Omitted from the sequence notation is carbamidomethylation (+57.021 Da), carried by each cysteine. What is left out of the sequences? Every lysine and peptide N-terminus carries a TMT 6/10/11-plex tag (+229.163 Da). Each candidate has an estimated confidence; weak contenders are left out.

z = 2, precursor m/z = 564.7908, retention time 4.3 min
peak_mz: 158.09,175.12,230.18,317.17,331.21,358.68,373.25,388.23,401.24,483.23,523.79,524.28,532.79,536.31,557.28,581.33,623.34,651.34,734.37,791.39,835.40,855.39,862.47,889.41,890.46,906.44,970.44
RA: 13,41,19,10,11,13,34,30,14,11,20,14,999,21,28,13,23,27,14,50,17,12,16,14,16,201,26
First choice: GNYSM(ox)GVR
P(correct): 90%
Modifications: oxidation on M5
Monoisotopic mass: 1127.5596 Da
Precursor mass error: +6.6 ppm
Explained intensity: 75%
Backbone bonds with an ion: 5 of 7
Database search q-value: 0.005
Precursor neutral mass: 1127.567 Da
Fragment assignments: p-CH4SO^2+ 532.79, b6-CH4SO 791.39, y1 175.12, a2 373.25, b4 651.34, a4 623.34, a3 536.31, b7-CH4SO 890.46, b2 401.24, b5-CH4SO 734.37, y1-NH3 158.09, b6 855.39, y3 331.21

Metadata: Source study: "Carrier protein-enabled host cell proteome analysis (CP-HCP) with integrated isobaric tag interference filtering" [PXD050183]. In terms of species, the sample is from Escherichia coli. Experimental condition: strain: DH5-alpha; material: cell lysate digest; medium: LB broth. Enzymatic digestion was performed using trypsin. MS instrument: Orbitrap Fusion | fragmentation: HCD.